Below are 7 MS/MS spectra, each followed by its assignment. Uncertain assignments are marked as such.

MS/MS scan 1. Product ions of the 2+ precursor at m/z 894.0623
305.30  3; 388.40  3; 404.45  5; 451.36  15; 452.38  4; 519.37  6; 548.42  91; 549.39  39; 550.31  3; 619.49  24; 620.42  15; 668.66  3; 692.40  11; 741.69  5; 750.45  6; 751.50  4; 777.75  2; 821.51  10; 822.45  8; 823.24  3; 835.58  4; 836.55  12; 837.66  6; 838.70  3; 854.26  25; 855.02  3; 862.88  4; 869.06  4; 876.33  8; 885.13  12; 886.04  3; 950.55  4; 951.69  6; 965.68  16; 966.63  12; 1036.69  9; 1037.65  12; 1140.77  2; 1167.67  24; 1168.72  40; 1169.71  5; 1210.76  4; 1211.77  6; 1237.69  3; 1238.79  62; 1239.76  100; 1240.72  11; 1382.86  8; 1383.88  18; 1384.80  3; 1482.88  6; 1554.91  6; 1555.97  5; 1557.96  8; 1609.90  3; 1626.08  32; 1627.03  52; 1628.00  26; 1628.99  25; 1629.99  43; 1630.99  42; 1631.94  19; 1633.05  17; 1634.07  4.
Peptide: [TMTpro]-VK[TMTpro]EAMAPK[TMTpro] isolated at M+1
Conf.: 99%
Lower-ranked matches: -
PTMs: a TMTpro tag on the N-terminus, a TMTpro tag on K2 and a TMTpro tag on K8 | Formula: C62[13C]21H143N13[15N]6O20S | Explained intensity: 38% | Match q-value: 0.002
Ions assigned:
305.30  3 <unknown>; 388.40  3 <unknown>; 404.45  5 <b1>; 451.36  15 <y1>; 452.38  4 <y1 13C>; 519.37  6 <unknown>; 548.42  91 <y2>; 549.39  39 <y2 13C>; 550.31  3 <unknown>; 619.49  24 <y3>; 620.42  15 <unknown>; 668.66  3 <unknown>; 692.40  11 <y7 2+>; 741.69  5 <unknown>; 750.45  6 <y4>; 751.50  4 <y4 13C>; 777.75  2 <unknown>; 821.51  10 <y5>; 822.45  8 <unknown>; 823.24  3 <unknown>; 835.58  4 <unknown>; 836.55  12 <b2>; 837.66  6 <b2 13C>; 838.70  3 <unknown>; 854.26  25 <unknown>; 855.02  3 <unknown>; 862.88  4 <unknown>; 869.06  4 <unknown>; 876.33  8 <unknown>; 885.13  12 <unknown>; 886.04  3 <unknown>; 950.55  4 <y6>; 951.69  6 <unknown>; 965.68  16 <b3>; 966.63  12 <b3 13C>; 1036.69  9 <b4>; 1037.65  12 <unknown>; 1140.77  2 <unknown>; 1167.67  24 <b5>; 1168.72  40 <unknown>; 1169.71  5 <unknown>; 1210.76  4 <a6>; 1211.77  6 <unknown>; 1237.69  3 <unknown>; 1238.79  62 <b6>; 1239.76  100 <unknown>; 1240.72  11 <unknown>; 1382.86  8 <y7>; 1383.88  18 <unknown>; 1384.80  3 <unknown>; 1482.88  6 <unknown>; 1554.91  6 <unknown>; 1555.97  5 <unknown>; 1557.96  8 <unknown>; 1609.90  3 <unknown>; 1626.08  32 <unknown>; 1627.03  52 <unknown>; 1628.00  26 <unknown>; 1628.99  25 <unknown>; 1629.99  43 <unknown>; 1630.99  42 <unknown>; 1631.94  19 <unknown>; 1633.05  17 <unknown>; 1634.07  4 <unknown>.

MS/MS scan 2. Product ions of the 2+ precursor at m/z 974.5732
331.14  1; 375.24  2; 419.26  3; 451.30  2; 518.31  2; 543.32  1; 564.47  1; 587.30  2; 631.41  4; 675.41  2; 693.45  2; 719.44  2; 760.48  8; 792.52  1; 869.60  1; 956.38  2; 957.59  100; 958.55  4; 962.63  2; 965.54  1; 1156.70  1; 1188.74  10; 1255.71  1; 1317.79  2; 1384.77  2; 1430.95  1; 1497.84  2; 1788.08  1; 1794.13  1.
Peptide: [TMTpro]-GGVLEPEGIVEIK[TMTpro]
Conf.: 90%
Lower-ranked matches: -
PTMs: a TMTpro tag on the N-terminus and a TMTpro tag on K13 | Formula: C76[13C]14H152N16[15N]4O26 | Precursor mass error: -11.2 ppm | Explained intensity: 27% | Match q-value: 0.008
Ions assigned:
331.14  1 <unknown>; 375.24  2 <unknown>; 419.26  3 <b2>; 451.30  2 <y1>; 518.31  2 <b3>; 543.32  1 <unknown>; 564.47  1 <y2>; 587.30  2 <unknown>; 631.41  4 <b4>; 675.41  2 <y3-H2O>; 693.45  2 <y3>; 719.44  2 <unknown>; 760.48  8 <b5>; 792.52  1 <y4>; 869.60  1 <unknown>; 956.38  2 <unknown>; 957.59  100 <unknown>; 958.55  4 <unknown>; 962.63  2 <unknown>; 965.54  1 <unknown>; 1156.70  1 <b9>; 1188.74  10 <y8>; 1255.71  1 <b10>; 1317.79  2 <y9>; 1384.77  2 <b11>; 1430.95  1 <unknown>; 1497.84  2 <b12>; 1788.08  1 <unknown>; 1794.13  1 <unknown>.

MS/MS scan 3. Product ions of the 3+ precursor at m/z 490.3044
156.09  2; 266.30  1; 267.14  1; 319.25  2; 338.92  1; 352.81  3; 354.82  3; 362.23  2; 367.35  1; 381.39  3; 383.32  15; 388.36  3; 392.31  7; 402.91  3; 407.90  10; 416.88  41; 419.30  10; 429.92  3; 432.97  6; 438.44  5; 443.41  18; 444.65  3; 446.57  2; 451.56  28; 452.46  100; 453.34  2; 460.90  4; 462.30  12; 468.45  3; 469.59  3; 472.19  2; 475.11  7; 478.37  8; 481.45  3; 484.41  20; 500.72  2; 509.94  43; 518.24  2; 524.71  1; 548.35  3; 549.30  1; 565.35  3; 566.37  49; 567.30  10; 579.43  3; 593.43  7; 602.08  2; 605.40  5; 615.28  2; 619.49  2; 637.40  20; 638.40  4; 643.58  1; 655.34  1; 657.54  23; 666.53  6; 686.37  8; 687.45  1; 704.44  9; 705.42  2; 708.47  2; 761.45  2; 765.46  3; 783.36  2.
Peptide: [TMTpro]-KTAVGAADK[TMTpro]
Conf.: 55%
Lower-ranked matches: K[TMTpro]TAVGAADK[TMTpro] 40%
Positional isomers that this scan does not fully resolve.
Ions assigned for the leading candidate:
156.09  2 <unknown>; 266.30  1 <unknown>; 267.14  1 <unknown>; 319.25  2 <unknown>; 338.92  1 <unknown>; 352.81  3 <b4 2+>; 354.82  3 <y4 2+>; 362.23  2 <unknown>; 367.35  1 <unknown>; 381.39  3 <b5 2+>; 383.32  15 <y5 2+>; 388.36  3 <unknown>; 392.31  7 <unknown>; 402.91  3 <unknown>; 407.90  10 <b6-H2O 2+>; 416.88  41 <b6 2+>; 419.30  10 <unknown>; 429.92  3 <unknown>; 432.97  6 <y6 2+>; 438.44  5 <unknown>; 443.41  18 <b7-H2O 2+>; 444.65  3 <unknown>; 446.57  2 <unknown>; 451.56  28 <unknown>; 452.46  100 <b7 2+>; 453.34  2 <unknown>; 460.90  4 <unknown>; 462.30  12 <unknown>; 468.45  3 <y7 2+>; 469.59  3 <unknown>; 472.19  2 <unknown>; 475.11  7 <unknown>; 478.37  8 <unknown>; 481.45  3 <unknown>; 484.41  20 <p-H2O 3+>; 500.72  2 <unknown>; 509.94  43 <b8 2+>; 518.24  2 <unknown>; 524.71  1 <unknown>; 548.35  3 <y2-H2O>; 549.30  1 <y2-H2O 13C>; 565.35  3 <unknown>; 566.37  49 <y2>; 567.30  10 <y2 13C>; 579.43  3 <unknown>; 593.43  7 <unknown>; 602.08  2 <unknown>; 605.40  5 <b3>; 615.28  2 <unknown>; 619.49  2 <unknown>; 637.40  20 <y3>; 638.40  4 <y3 13C>; 643.58  1 <unknown>; 655.34  1 <unknown>; 657.54  23 <unknown>; 666.53  6 <unknown>; 686.37  8 <unknown>; 687.45  1 <unknown>; 704.44  9 <b4>; 705.42  2 <b4 13C>; 708.47  2 <y4>; 761.45  2 <b5>; 765.46  3 <y5>; 783.36  2 <unknown>.

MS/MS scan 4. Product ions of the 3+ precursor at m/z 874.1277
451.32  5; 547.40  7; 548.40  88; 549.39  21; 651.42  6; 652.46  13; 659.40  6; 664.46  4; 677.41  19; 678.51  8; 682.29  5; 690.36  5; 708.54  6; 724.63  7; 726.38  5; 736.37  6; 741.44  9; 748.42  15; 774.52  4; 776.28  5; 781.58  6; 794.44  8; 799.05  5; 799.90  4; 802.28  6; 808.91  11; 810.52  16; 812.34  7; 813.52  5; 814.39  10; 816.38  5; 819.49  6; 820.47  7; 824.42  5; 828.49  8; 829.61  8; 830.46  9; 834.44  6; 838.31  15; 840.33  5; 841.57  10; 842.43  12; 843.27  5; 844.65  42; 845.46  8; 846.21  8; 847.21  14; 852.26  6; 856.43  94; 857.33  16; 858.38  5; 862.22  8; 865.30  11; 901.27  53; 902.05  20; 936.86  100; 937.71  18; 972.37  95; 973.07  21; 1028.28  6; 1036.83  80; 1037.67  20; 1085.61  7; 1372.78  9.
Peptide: [TMTpro]-AAEPAEELDAADEALAAEPK[TMTpro] isolated at M+1
Conf.: 90%
Lower-ranked matches: -
PTMs: a TMTpro tag on the N-terminus and a TMTpro tag on K20 | Formula: C101[13C]14H185N23[15N]4O41 | Explained intensity: 53% | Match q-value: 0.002
Ions assigned:
451.32  5 <y1>; 547.40  7 <unknown>; 548.40  88 <y2>; 549.39  21 <y2 13C>; 651.42  6 <unknown>; 652.46  13 <unknown>; 659.40  6 <y3-H2O>; 664.46  4 <unknown>; 677.41  19 <y3>; 678.51  8 <y3 13C>; 682.29  5 <unknown>; 690.36  5 <unknown>; 708.54  6 <unknown>; 724.63  7 <unknown>; 726.38  5 <b5-H2O>; 736.37  6 <unknown>; 741.44  9 <unknown>; 748.42  15 <y4>; 774.52  4 <unknown>; 776.28  5 <unknown>; 781.58  6 <unknown>; 794.44  8 <unknown>; 799.05  5 <unknown>; 799.90  4 <unknown>; 802.28  6 <unknown>; 808.91  11 <b13 2+>; 810.52  16 <unknown>; 812.34  7 <unknown>; 813.52  5 <unknown>; 814.39  10 <unknown>; 816.38  5 <unknown>; 819.49  6 <y5>; 820.47  7 <unknown>; 824.42  5 <unknown>; 828.49  8 <unknown>; 829.61  8 <unknown>; 830.46  9 <unknown>; 834.44  6 <unknown>; 838.31  15 <unknown>; 840.33  5 <unknown>; 841.57  10 <unknown>; 842.43  12 <unknown>; 843.27  5 <unknown>; 844.65  42 <b14 2+>; 845.46  8 <unknown>; 846.21  8 <unknown>; 847.21  14 <unknown>; 852.26  6 <unknown>; 856.43  94 <unknown>; 857.33  16 <unknown>; 858.38  5 <unknown>; 862.22  8 <unknown>; 865.30  11 <unknown>; 901.27  53 <b15 2+>; 902.05  20 <unknown>; 936.86  100 <b16 2+>; 937.71  18 <unknown>; 972.37  95 <b17 2+>; 973.07  21 <unknown>; 1028.28  6 <unknown>; 1036.83  80 <b18 2+>; 1037.67  20 <unknown>; 1085.61  7 <unknown>; 1372.78  9 <b11>.

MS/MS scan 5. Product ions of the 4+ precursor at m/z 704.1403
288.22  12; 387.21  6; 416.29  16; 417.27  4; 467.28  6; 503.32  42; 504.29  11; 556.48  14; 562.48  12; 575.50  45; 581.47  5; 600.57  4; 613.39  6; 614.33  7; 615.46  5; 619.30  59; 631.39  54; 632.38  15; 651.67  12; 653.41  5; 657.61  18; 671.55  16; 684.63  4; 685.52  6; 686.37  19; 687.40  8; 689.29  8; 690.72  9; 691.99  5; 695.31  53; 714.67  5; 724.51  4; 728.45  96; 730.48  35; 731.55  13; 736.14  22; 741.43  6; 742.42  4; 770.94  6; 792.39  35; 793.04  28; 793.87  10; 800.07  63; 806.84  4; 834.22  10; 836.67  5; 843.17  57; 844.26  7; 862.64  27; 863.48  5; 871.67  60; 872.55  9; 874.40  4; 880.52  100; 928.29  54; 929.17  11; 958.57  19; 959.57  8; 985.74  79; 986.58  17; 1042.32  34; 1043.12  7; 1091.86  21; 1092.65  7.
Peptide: [TMTpro]-LQVEHTVTEEITGIDLVQSQIR isolated at M+1
Conf.: 98%
Lower-ranked matches: -
PTMs: a TMTpro tag on the N-terminus | Formula: C116[13C]7H207N31[15N]2O41 | Explained intensity: 49% | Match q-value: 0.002
Ions assigned:
288.22  12 <y2>; 387.21  6 <unknown>; 416.29  16 <y3>; 417.27  4 <y3 13C>; 467.28  6 <unknown>; 503.32  42 <y4>; 504.29  11 <y4 13C>; 556.48  14 <b7 2+>; 562.48  12 <unknown>; 575.50  45 <unknown>; 581.47  5 <unknown>; 600.57  4 <unknown>; 613.39  6 <y5-H2O>; 614.33  7 <y5-NH3>; 615.46  5 <unknown>; 619.30  59 <unknown>; 631.39  54 <y5>; 632.38  15 <y5 13C>; 651.67  12 <unknown>; 653.41  5 <unknown>; 657.61  18 <unknown>; 671.55  16 <b9 2+>; 684.63  4 <unknown>; 685.52  6 <unknown>; 686.37  19 <unknown>; 687.40  8 <unknown>; 689.29  8 <unknown>; 690.72  9 <unknown>; 691.99  5 <unknown>; 695.31  53 <unknown>; 714.67  5 <unknown>; 724.51  4 <unknown>; 728.45  96 <unknown>; 730.48  35 <y6>; 731.55  13 <y6 13C>; 736.14  22 <b10 2+>; 741.43  6 <unknown>; 742.42  4 <unknown>; 770.94  6 <unknown>; 792.39  35 <b11 2+>; 793.04  28 <unknown>; 793.87  10 <unknown>; 800.07  63 <unknown>; 806.84  4 <unknown>; 834.22  10 <b12-H2O 2+>; 836.67  5 <unknown>; 843.17  57 <b12 2+>; 844.26  7 <unknown>; 862.64  27 <b13-H2O 2+>; 863.48  5 <unknown>; 871.67  60 <b13 2+>; 872.55  9 <unknown>; 874.40  4 <unknown>; 880.52  100 <unknown>; 928.29  54 <b14 2+>; 929.17  11 <unknown>; 958.57  19 <y8>; 959.57  8 <y8 13C>; 985.74  79 <b15 2+>; 986.58  17 <unknown>; 1042.32  34 <b16 2+>; 1043.12  7 <unknown>; 1091.86  21 <b17 2+>; 1092.65  7 <unknown>.

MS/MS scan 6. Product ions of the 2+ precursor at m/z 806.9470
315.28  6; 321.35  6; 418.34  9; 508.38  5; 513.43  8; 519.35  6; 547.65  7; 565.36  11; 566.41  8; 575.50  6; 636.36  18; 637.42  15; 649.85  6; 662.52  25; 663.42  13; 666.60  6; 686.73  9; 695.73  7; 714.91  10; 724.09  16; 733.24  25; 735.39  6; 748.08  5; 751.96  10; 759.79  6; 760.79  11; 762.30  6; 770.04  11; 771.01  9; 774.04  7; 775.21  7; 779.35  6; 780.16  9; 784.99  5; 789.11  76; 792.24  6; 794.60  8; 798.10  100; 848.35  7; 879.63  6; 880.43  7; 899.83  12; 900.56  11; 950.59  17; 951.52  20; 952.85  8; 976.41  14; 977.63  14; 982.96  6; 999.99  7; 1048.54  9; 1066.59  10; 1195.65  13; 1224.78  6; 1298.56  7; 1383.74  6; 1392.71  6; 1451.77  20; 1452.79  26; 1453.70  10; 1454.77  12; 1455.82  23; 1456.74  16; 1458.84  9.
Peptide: [TMTpro]-LEDAN[Deamidated]EAGGK[TMTpro]
Conf.: 80%
Lower-ranked matches: [TMTpro]-LEDANEAGGK[TMTpro] isolated at M+1 10%
Either deamidation, or the instrument picked a heavier isotope.
Ions assigned for the leading candidate:
315.28  6 <unknown>; 321.35  6 <unknown>; 418.34  9 <b1>; 508.38  5 <y2>; 513.43  8 <unknown>; 519.35  6 <a2>; 547.65  7 <unknown>; 565.36  11 <y3>; 566.41  8 <unknown>; 575.50  6 <unknown>; 636.36  18 <y4>; 637.42  15 <unknown>; 649.85  6 <unknown>; 662.52  25 <b3>; 663.42  13 <b3 13C>; 666.60  6 <unknown>; 686.73  9 <unknown>; 695.73  7 <unknown>; 714.91  10 <unknown>; 724.09  16 <unknown>; 733.24  25 <b4>; 735.39  6 <unknown>; 748.08  5 <unknown>; 751.96  10 <unknown>; 759.79  6 <unknown>; 760.79  11 <unknown>; 762.30  6 <unknown>; 770.04  11 <unknown>; 771.01  9 <unknown>; 774.04  7 <unknown>; 775.21  7 <unknown>; 779.35  6 <unknown>; 780.16  9 <unknown>; 784.99  5 <unknown>; 789.11  76 <unknown>; 792.24  6 <unknown>; 794.60  8 <unknown>; 798.10  100 <p-H2O 2+>; 848.35  7 <b5>; 879.63  6 <unknown>; 880.43  7 <y6>; 899.83  12 <unknown>; 900.56  11 <unknown>; 950.59  17 <unknown>; 951.52  20 <y7>; 952.85  8 <unknown>; 976.41  14 <unknown>; 977.63  14 <b6>; 982.96  6 <unknown>; 999.99  7 <unknown>; 1048.54  9 <b7>; 1066.59  10 <y8>; 1195.65  13 <y9>; 1224.78  6 <unknown>; 1298.56  7 <unknown>; 1383.74  6 <unknown>; 1392.71  6 <unknown>; 1451.77  20 <unknown>; 1452.79  26 <unknown>; 1453.70  10 <unknown>; 1454.77  12 <unknown>; 1455.82  23 <unknown>; 1456.74  16 <unknown>; 1458.84  9 <unknown>.

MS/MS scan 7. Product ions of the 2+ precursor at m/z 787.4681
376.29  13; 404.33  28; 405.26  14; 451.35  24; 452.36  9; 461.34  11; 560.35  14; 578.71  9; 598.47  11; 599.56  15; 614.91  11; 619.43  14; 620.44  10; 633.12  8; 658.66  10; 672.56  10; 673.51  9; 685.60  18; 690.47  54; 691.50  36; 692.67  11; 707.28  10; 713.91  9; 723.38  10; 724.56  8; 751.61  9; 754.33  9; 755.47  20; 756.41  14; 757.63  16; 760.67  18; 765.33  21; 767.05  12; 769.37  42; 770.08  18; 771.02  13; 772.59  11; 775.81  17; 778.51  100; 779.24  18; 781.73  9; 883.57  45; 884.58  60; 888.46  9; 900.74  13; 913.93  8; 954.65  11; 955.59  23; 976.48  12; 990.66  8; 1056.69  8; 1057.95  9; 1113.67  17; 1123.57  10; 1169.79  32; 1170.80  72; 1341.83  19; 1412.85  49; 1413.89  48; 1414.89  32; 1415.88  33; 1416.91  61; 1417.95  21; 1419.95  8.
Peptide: [TMTpro]-VGGTAPTSFK[TMTpro] isolated at M+1
Conf.: 99%
Lower-ranked matches: -
PTMs: a TMTpro tag on the N-terminus and a TMTpro tag on K10 | Formula: C59[13C]14H119N13[15N]4O20 | Explained intensity: 21% | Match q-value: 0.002
Ions assigned:
376.29  13 <a1>; 404.33  28 <b1>; 405.26  14 <unknown>; 451.35  24 <y1>; 452.36  9 <y1 13C>; 461.34  11 <b2>; 560.35  14 <unknown>; 578.71  9 <unknown>; 598.47  11 <y2>; 599.56  15 <unknown>; 614.91  11 <unknown>; 619.43  14 <b4>; 620.44  10 <unknown>; 633.12  8 <unknown>; 658.66  10 <unknown>; 672.56  10 <unknown>; 673.51  9 <unknown>; 685.60  18 <y3>; 690.47  54 <b5>; 691.50  36 <unknown>; 692.67  11 <unknown>; 707.28  10 <unknown>; 713.91  9 <unknown>; 723.38  10 <unknown>; 724.56  8 <unknown>; 751.61  9 <unknown>; 754.33  9 <unknown>; 755.47  20 <unknown>; 756.41  14 <unknown>; 757.63  16 <unknown>; 760.67  18 <unknown>; 765.33  21 <unknown>; 767.05  12 <unknown>; 769.37  42 <unknown>; 770.08  18 <unknown>; 771.02  13 <unknown>; 772.59  11 <unknown>; 775.81  17 <unknown>; 778.51  100 <unknown>; 779.24  18 <unknown>; 781.73  9 <unknown>; 883.57  45 <y5>; 884.58  60 <unknown>; 888.46  9 <b7>; 900.74  13 <unknown>; 913.93  8 <unknown>; 954.65  11 <y6>; 955.59  23 <unknown>; 976.48  12 <unknown>; 990.66  8 <unknown>; 1056.69  8 <unknown>; 1057.95  9 <unknown>; 1113.67  17 <unknown>; 1123.57  10 <unknown>; 1169.79  32 <y9>; 1170.80  72 <unknown>; 1341.83  19 <unknown>; 1412.85  49 <unknown>; 1413.89  48 <unknown>; 1414.89  32 <unknown>; 1415.88  33 <unknown>; 1416.91  61 <unknown>; 1417.95  21 <unknown>; 1419.95  8 <unknown>.

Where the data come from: Sample: Drosophila melanogaster. Recorded for this sample: material: larval brain; extract: streptavidin pull-down of biotinylated proteins. enzyme=trypsin. The instrument in this experiment was Orbitrap Fusion Lumos; ions were fragmented by CID. The fragment scans are low resolution (about ±0.5 m/z).